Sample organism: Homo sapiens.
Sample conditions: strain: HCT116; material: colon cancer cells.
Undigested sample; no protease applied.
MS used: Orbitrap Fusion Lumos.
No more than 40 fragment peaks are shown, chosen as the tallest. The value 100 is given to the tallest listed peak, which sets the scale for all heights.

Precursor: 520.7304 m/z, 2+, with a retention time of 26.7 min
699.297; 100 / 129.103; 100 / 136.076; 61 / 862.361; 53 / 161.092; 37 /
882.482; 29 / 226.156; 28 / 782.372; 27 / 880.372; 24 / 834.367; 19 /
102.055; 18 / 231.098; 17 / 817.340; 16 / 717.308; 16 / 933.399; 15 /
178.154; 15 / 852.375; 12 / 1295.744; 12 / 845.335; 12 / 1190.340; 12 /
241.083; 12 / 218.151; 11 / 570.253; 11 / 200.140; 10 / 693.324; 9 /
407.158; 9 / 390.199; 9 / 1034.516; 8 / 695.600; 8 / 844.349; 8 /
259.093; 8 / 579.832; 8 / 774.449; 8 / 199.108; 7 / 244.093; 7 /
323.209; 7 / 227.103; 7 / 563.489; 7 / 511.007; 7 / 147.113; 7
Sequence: EESKNEYAA
Reliability: probable, 90%
Mods: none | Calculated monoisotopic mass: 1039.4458 Da | Bonds covered: 3 of 8 | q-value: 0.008 | Organism: Homo sapiens | Order taken from the database: S3-E6
Annotation:
102.055 a1
136.076 immonium Y
161.092 y2
231.098 a2
241.083 b2-H2O
244.093 int NE
259.093 b2
407.158 int NEY
570.253 b5-H2O
699.297 b6-H2O
717.308 b6
782.372 y7
852.375 a7
862.361 b7-H2O
880.372 b7
933.399 b8-H2O